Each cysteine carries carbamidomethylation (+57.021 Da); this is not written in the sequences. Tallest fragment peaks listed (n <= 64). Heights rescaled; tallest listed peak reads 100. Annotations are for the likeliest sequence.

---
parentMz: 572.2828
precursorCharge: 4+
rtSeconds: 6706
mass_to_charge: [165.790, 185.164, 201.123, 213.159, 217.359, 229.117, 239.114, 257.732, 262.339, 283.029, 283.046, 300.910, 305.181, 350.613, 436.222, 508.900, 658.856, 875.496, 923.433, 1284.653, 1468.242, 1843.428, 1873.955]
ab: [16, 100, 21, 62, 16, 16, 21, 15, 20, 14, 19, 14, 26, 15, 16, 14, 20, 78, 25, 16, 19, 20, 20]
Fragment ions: 185.164 -> a2+, 213.159 -> b2+, 305.181 -> y3+, 436.222 -> y4+, 923.433 -> y17++
Best hit: LVMPGGIDTHTHMELAFMGTK (toss-up)
Observed mass: 2285.102 Da

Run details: Sample origin: Sparus aurata. The protease here was trypsin. The mass spectrometer used for acquisition was Q Exactive.